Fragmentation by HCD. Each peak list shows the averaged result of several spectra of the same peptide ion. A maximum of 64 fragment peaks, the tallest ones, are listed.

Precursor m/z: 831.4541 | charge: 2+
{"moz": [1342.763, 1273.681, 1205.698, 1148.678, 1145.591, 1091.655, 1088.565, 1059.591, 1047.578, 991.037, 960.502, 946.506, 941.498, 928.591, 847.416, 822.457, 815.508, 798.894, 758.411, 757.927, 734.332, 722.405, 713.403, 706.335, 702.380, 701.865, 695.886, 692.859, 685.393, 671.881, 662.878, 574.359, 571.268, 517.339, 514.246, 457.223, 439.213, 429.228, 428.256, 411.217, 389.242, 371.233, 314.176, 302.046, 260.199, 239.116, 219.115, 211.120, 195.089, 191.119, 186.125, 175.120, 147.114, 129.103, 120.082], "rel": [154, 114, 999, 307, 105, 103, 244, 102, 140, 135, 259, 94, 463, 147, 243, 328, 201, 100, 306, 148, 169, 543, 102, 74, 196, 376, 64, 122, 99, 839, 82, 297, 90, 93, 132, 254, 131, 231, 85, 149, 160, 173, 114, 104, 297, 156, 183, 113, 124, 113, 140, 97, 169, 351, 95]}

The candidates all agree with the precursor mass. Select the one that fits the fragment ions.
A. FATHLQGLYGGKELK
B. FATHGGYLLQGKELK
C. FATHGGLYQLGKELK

The answer is B, FATHGGYLLQGKELK.

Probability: 99%
Annotated peaks: 147.11 y(1); 260.20 y(2); 389.24 y(3); 517.34 y(4); 574.36 y(5); 815.51 y(7); 928.59 y(8); 1091.66 y(9); 1148.68 y(10); 1205.70 y(11); 1342.76 y(12); 671.88 y(12) 2+; 722.41 y(13) 2+; 757.93 y(14) 2+; 219.12 b(2); 457.22 b(4); 514.25 b(5); 571.27 b(6); 734.33 b(7); 847.42 b(8); 960.50 b(9); 1088.57 b(10); 1145.59 b(11); 1273.68 b(12); 701.87 b(13) 2+; 758.41 b(14) 2+; 129.10 y(1)-H2O; 371.23 y(3)-H2O; 685.39 y(6)-NH3; 662.88 y(12)-H2O 2+; 713.40 y(13)-H2O 2+; 439.21 b(4)-H2O; 692.86 b(13)-H2O 2+; 191.12 a(2); 429.23 a(4); 706.34 a(7); 822.46 parent-H2O 2+; 186.13 internal-GK; 195.09 internal-HG; 211.12 internal-TH-CO; 239.12 internal-TH; 428.26 internal-GKEL; 120.08 immonium F